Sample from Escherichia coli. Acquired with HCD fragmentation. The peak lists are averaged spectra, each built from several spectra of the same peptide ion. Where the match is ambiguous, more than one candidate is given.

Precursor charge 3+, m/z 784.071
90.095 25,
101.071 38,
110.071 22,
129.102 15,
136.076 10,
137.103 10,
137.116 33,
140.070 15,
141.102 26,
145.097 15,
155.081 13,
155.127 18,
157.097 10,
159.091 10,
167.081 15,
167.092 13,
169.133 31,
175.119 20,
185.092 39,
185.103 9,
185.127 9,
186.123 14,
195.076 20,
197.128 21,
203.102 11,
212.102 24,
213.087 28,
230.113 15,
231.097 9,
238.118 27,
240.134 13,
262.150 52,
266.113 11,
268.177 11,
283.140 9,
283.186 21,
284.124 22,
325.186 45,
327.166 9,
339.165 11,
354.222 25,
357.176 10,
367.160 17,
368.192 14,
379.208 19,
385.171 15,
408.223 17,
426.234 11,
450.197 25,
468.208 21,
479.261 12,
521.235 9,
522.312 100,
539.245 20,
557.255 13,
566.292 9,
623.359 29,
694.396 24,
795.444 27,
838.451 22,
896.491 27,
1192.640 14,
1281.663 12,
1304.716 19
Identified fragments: y(1) +K[+8.0142] at 155.127, y(3) +GA at 283.186, y(4) +A at 354.222, y(6) +PA at 522.312, y(7) +T at 623.359, y(8) +A at 694.396, y(9) +T at 795.444, y(10) +T at 896.491, y(13) +PAQ at 1192.640, b(2) +ET at 231.097, y(1)-H2O at 137.116, b(2)-H2O at 213.087, b(3)-H2O at 284.124, b(4)-H2O at 385.171, b(6)-H2O at 557.255, a(2) at 203.102, internal-PAA at 240.134, internal-PVQ at 325.186, internal-ASPA at 327.166, internal-TASP at 357.176, internal-PAAGA at 368.192, internal-PVQT at 426.234, immonium Q at 101.071
Proposed peptides: {"ETATTAPVQTASPAQTTATPAAGAK[+8.0142]": "90%"}
Formula: C92[13C]6H164N26[15N]2O38 | Monoisotopic mass: 2349.1903 Da | Explained intensity: 43% | Source protein: Cell division protein DamX (damX, P11557) | Residues: 308-332 | Residues whose order the peaks leave open: E1-T2, A3-S12, P13-Q15, P20-A21, G23-A24